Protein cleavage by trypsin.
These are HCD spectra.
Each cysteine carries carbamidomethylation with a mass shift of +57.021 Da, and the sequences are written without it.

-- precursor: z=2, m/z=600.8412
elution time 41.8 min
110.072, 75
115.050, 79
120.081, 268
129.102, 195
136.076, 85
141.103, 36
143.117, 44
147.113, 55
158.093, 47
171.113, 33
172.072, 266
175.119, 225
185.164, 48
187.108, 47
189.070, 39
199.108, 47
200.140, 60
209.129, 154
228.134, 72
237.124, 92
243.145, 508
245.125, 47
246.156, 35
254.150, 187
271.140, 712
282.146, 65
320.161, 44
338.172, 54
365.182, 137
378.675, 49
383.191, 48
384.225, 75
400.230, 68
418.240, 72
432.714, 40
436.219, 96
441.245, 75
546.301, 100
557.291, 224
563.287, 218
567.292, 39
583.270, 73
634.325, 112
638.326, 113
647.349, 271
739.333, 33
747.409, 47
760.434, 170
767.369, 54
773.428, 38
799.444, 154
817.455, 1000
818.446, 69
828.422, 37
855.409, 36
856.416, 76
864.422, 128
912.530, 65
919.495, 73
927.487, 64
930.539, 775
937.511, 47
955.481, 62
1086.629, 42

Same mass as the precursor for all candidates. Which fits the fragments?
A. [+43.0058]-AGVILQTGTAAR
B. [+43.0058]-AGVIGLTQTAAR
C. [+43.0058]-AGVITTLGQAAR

B - [+43.0058]-AGVIGLTQTAAR. Matching b and y ions: 10 for A, 14 for B and 9 for C.

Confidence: 99%
Matched peaks:
y8: 817.455
y9: 930.539
b3: 271.140
a3: 243.145
y6: 647.349
b2: 172.072
y1: 175.119
y7: 760.434
y8-H2O: 799.444
y5: 546.301
b1: 115.050
b5: 441.245
b4: 384.225
y4: 418.240
y4-H2O: 400.230
y9-H2O: 912.530
y1-NH3: 158.093
b10-H2O: 937.511
int(IG-CO): 143.117
y11: 1086.629
y2: 246.156
int(IG): 171.113